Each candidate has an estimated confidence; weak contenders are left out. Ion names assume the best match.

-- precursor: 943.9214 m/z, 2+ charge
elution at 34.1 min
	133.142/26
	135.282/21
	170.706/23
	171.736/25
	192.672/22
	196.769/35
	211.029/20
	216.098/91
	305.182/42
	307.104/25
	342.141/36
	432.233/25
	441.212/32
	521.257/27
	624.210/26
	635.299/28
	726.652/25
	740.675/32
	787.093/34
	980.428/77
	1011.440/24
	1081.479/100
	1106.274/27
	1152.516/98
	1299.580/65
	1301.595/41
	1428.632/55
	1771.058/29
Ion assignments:
305.182  y3 +TGK
521.257  y5 +TD
635.299  y6 +N
980.428  y10
1081.479  y11 +T
1152.516  y12 +A
1299.580  y13 +F
1428.632  y14 +E
216.098  b2 +SQ
342.141  b4-18
441.212  b5-18
Candidate sequences:
  SQSGVEFATSGSNNTDTGK: 99%
PTMs: none; Elemental formula: C75H119N23O34; Error: -0.4 ppm; Explained intensity: 59%; Bond coverage: 9 of 18; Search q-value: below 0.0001; Neutral mass: 1885.828 Da; Order not fixed by the main ion series: S1-Q2, S3-V5, S10-N13, T15-D16, T17-K19

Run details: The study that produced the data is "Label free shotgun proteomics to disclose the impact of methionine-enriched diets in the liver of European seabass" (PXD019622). Source organism: Dicentrarchus labrax. European seabass juveniles were fed plant-based diets with four dietary methionine levels (0.77%, 1%, 1.36% and 1.66% w/w; 1% is the reference diet) for 85 days in triplicate tanks. Liver proteomes of three fish per tank (nine per diet) were compared by label-free shotgun proteomics to assess the hepatic response to methionine supplementation. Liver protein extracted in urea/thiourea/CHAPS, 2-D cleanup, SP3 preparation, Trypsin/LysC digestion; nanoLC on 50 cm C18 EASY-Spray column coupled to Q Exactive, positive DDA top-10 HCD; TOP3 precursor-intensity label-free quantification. Sample conditions: material: liver; time: 85 days of feeding. Digestion protease: trypsin. The experiment used Q Exactive as its mass spectrometer.